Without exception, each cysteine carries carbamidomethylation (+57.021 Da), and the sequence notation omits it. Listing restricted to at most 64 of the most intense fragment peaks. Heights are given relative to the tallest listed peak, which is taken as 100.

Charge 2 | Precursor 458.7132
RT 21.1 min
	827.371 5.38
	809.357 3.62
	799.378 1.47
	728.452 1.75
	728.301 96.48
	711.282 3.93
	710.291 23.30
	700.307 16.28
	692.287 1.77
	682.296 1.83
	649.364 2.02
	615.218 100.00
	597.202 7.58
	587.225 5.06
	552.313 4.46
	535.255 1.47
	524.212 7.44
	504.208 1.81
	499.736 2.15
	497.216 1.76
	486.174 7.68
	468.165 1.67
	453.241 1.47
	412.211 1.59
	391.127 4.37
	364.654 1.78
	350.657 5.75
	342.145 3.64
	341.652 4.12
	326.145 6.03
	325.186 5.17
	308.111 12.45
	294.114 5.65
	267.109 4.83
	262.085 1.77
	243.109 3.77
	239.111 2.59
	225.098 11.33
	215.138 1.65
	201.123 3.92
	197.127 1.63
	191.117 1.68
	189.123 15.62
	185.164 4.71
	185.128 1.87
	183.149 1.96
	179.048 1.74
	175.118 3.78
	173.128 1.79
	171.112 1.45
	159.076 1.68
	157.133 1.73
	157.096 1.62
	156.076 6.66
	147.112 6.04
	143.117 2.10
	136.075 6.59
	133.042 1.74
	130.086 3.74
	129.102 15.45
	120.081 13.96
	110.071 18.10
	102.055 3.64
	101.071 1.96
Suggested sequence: SHTCELVA - very strong
Calculated monoisotopic mass: 915.4120 Da | Precursor mass error: -0.2 ppm | Explained intensity: 71% | Backbone bonds with an ion: 6 of 7 | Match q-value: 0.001 | Observed mass: 915.412 Da | Specificity: one end was not made by the enzyme | Residues whose order the peaks leave open: S1-H2
Peak annotations:
102.055 → immonium E
110.071 → immonium H
133.042 → immonium C(cam)
171.112 → y2-H2O
189.123 → y2
225.098 → b2
239.111 → HT internal
262.085 → TC internal
308.111 → b5++
326.145 → b3
364.654 → b6++
391.127 → TCE internal
468.165 → b4-H2O
486.174 → b4
504.208 → TCEL internal
587.225 → a5
597.202 → b5-H2O
615.218 → b5
700.307 → a6
710.291 → b6-H2O
711.282 → b6-H2O isotope
728.301 → b6
799.378 → a7
809.357 → b7-H2O
827.371 → b7

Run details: Conditions of this sample: run type: standard; material: synthetic tryptic peptide pool. Acquired on Orbitrap Fusion ETD with HCD. Sample: chemically synthesised peptides.